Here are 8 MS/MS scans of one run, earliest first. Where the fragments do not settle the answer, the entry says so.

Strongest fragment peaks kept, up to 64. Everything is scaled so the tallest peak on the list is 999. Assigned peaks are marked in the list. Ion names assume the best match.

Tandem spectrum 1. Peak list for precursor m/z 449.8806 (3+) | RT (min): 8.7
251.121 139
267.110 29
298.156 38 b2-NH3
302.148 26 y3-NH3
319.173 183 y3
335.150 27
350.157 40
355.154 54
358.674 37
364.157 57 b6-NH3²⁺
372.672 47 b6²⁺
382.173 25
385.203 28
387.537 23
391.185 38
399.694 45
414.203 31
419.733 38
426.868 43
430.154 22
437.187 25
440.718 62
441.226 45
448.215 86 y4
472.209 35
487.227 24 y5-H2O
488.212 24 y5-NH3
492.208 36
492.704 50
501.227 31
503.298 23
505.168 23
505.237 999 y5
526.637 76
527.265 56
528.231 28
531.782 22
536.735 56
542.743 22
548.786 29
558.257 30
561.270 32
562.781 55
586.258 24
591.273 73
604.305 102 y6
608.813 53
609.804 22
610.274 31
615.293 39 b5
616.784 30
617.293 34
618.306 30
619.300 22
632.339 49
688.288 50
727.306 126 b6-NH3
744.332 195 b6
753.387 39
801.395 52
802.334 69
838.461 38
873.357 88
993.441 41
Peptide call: WKEGNEVGEGSR, probable, 90%
Modifications: none
Mass error: -1.1 ppm
Protein: DUF3892 domain-containing protein (MXAN_2229, Q1DA73)
Position in protein: 65-76
Order taken from the database: W1-N5, G10-R12

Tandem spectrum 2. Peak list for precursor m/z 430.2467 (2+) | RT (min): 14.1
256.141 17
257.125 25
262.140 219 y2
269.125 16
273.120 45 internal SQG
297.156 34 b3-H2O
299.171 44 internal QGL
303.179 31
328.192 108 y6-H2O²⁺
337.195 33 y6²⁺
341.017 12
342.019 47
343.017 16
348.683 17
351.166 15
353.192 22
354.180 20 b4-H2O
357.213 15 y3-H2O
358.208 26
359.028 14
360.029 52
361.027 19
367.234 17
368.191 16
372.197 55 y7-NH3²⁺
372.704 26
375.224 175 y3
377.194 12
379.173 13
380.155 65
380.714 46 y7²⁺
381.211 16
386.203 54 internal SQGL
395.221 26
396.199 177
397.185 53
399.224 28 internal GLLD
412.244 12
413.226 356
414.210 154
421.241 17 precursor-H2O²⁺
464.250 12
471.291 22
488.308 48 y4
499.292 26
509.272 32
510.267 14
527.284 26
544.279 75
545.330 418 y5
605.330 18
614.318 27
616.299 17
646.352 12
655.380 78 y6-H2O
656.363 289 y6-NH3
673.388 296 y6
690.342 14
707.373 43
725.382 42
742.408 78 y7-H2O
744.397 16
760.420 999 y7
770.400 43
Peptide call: VSQGLLDK, secure, 99%
Modifications: none
Mass error: -2.6 ppm
Protein: Pyruvate dehydrogenase complex, E1 component, pyruvate dehydrogenase, beta subunit (pdhB, Q1D8Y7)
Position in protein: 40-47
Order taken from the database: D7-K8

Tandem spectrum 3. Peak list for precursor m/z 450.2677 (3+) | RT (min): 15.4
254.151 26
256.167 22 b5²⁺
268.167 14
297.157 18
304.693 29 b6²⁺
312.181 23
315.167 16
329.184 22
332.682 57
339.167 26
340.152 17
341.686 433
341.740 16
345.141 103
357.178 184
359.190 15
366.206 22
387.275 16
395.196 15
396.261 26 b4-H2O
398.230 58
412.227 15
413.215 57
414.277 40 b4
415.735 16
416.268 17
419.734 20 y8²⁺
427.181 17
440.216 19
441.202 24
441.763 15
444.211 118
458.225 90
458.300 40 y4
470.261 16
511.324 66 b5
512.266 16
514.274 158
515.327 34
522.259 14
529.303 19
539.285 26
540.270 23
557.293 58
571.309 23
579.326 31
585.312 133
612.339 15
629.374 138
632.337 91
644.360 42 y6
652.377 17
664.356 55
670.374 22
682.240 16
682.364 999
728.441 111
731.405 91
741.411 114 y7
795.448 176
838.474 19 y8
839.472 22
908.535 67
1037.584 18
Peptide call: ATKLPPPGEPLTK, probable, 90%
Modifications: none
Mass error: +3.8 ppm
Protein: Uncharacterized protein (MXAN_4211, Q1D4N7)
Position in protein: 134-146
Order taken from the database: A1-L4, G8-E9, P10-K13
Probably co-isolated: VTNEIIPATTHR/3 at m/z 451.25, with y2 312.181, b3 315.167, b4 444.211, y4 514.274, b5 557.293, y5 585.312, y6 682.364, y7 795.448, y8 908.535, y9 1037.584

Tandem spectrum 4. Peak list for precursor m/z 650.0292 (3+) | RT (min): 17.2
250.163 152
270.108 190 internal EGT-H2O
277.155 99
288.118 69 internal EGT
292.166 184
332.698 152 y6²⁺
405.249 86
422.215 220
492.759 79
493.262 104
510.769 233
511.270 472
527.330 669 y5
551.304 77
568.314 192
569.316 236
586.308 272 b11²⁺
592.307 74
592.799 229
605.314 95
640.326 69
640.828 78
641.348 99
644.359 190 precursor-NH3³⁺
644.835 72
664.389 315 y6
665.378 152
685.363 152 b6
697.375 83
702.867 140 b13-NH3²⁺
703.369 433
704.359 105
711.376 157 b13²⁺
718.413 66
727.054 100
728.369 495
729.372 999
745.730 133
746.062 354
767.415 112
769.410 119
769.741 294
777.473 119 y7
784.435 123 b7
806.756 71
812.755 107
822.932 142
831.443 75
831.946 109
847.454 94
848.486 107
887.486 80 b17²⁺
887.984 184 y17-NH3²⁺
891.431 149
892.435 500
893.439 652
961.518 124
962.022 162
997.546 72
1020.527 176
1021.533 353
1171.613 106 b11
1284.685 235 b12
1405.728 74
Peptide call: RLEGTQVTTNALHPGVVR, probable, 90%
Modifications: none
Mass error: +0.4 ppm
Protein: Oxidoreductase, short chain dehydrogenase/reductase family (MXAN_0865, Q1DDZ7)
Position in protein: 181-198
Order taken from the database: R1-Q6, T8-A11, P14-V17

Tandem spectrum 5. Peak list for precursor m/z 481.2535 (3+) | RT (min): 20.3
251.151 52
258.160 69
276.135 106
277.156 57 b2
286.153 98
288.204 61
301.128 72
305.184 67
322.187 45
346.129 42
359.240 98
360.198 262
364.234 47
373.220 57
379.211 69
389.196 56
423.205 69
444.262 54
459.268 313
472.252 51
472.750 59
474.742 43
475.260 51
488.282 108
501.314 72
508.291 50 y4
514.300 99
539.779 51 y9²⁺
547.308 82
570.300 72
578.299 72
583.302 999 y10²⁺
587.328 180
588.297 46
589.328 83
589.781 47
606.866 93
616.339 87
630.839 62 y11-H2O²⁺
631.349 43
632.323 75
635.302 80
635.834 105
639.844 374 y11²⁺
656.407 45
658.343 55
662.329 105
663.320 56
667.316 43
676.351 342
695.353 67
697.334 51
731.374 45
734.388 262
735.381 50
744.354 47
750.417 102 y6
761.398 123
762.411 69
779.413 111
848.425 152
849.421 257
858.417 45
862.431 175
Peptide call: YLSDGRIEYLGR, probable, 90%
Modifications: none
Mass error: +1.8 ppm
Protein: Non-ribosomal peptide synthetase (MXAN_4296, Q1D4F2)
Position in protein: 921-932
Order taken from the database: D4-R6, I7-E8, Y9-R12

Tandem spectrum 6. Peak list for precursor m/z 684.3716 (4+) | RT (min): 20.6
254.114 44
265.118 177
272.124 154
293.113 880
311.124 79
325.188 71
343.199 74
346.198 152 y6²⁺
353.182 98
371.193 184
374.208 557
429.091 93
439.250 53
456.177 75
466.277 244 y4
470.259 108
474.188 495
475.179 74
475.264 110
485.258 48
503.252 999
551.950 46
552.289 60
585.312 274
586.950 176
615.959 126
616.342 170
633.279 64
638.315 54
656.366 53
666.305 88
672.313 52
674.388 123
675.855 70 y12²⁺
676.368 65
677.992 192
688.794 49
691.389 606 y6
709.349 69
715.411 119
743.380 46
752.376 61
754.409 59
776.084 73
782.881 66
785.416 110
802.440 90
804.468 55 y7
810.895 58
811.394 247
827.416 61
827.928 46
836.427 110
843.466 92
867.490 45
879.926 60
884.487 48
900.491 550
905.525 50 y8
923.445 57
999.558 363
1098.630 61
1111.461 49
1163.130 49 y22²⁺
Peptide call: AAVPAPAAAQPRPSVQESTTLPQPPPR, uncertain, 60%

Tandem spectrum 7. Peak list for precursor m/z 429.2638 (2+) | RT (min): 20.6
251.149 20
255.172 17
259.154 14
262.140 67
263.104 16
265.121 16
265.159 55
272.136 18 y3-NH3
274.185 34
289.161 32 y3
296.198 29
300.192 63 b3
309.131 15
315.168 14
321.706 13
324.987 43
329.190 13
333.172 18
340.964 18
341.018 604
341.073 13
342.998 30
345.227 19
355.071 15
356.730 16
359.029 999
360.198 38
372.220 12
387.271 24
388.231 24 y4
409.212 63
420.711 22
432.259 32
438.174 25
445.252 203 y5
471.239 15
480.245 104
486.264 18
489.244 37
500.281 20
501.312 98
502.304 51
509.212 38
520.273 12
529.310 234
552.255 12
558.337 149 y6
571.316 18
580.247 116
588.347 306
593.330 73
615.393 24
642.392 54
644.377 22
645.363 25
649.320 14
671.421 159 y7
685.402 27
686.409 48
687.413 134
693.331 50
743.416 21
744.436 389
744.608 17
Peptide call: SVLLGVGGR, probable, 90%
Modifications: none
Mass error: -0.0 ppm
Protein: Uncharacterized protein (MXAN_1996, Q1DAU2)
Position in protein: 52-60
Order taken from the database: S1-V2, G7-R9

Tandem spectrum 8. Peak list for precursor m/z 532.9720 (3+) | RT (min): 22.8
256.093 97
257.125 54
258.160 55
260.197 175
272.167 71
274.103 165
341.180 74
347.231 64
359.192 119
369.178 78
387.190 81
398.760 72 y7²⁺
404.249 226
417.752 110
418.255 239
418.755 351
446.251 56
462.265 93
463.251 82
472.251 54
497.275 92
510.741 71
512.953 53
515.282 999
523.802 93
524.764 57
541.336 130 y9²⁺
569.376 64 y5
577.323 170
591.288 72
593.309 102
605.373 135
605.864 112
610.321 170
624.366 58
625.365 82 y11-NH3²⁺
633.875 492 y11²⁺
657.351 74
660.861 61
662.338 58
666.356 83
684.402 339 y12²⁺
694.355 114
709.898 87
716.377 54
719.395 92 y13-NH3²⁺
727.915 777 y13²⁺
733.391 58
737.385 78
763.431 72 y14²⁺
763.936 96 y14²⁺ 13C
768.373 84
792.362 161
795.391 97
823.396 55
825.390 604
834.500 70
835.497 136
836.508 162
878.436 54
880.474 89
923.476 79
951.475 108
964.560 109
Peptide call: AASTGQWVARPLAIR, secure, 99%
Modifications: none
Mass error: +2.9 ppm
Protein: Serine/threonine protein kinase (MXAN_2586, Q1D968)
Position in protein: 104-118
Order taken from the database: G5-Q6, W7-V8, A9-R10, P11-R15

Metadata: Species sampled: Myxococcus xanthus DK 1622. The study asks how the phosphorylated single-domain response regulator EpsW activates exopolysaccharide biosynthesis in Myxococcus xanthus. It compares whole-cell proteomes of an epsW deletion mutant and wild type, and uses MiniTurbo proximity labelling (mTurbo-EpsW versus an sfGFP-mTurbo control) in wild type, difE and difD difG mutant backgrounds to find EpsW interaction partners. Conditions of this sample: strain: DK1622 background; material: cells. The proteins had been digested by trypsin. Spectra from Orbitrap Exploris 480, fragmentation method HCD.